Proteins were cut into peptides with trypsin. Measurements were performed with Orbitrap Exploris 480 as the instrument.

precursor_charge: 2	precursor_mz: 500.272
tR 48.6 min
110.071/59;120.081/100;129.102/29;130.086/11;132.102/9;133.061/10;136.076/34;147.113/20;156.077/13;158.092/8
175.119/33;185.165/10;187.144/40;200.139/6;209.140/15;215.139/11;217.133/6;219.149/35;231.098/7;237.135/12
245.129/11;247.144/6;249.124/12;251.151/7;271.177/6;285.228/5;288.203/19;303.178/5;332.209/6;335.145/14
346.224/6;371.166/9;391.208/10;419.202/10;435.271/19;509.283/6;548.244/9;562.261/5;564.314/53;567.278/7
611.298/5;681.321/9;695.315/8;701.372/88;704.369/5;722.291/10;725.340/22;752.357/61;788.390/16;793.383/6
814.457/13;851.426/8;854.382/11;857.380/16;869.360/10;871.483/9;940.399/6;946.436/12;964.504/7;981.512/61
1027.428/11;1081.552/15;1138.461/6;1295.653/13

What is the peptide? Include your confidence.
QGIHEFLR
Match probability: 99%

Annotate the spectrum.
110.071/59 imm(H);120.081/100 imm(F);129.102/29 n/a;130.086/11 n/a;132.102/9 n/a;133.061/10 n/a;136.076/34 n/a;147.113/20 n/a;156.077/13 n/a;158.092/8 a2
175.119/33 y1;185.165/10 n/a;187.144/40 n/a;200.139/6 n/a;209.140/15 n/a;215.139/11 n/a;217.133/6 n/a;219.149/35 n/a;231.098/7 n/a;237.135/12 n/a
245.129/11 n/a;247.144/6 n/a;249.124/12 n/a;251.151/7 n/a;271.177/6 a3;285.228/5 n/a;288.203/19 y2;303.178/5 n/a;332.209/6 n/a;335.145/14 n/a
346.224/6 n/a;371.166/9 n/a;391.208/10 n/a;419.202/10 b4-NH3;435.271/19 y3;509.283/6 n/a;548.244/9 b5-NH3;562.261/5 n/a;564.314/53 y4;567.278/7 n/a
611.298/5 n/a;681.321/9 n/a;695.315/8 b6-NH3;701.372/88 y5;704.369/5 n/a;722.291/10 n/a;725.340/22 n/a;752.357/61 n/a;788.390/16 n/a;793.383/6 n/a
814.457/13 y6;851.426/8 n/a;854.382/11 n/a;857.380/16 n/a;869.360/10 n/a;871.483/9 y7;940.399/6 n/a;946.436/12 n/a;964.504/7 n/a;981.512/61 n/a
1027.428/11 n/a;1081.552/15 n/a;1138.461/6 n/a;1295.653/13 n/a

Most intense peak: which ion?
m/z 120.081: imm(F), the immonium ion of phenylalanine.

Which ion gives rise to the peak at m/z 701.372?
m/z 701.372 = y5; the last 5 residues (HEFLR), charge 1+.

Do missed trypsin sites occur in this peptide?
No.

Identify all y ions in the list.
y1, y2, y3, y4, y5, y6 and y7.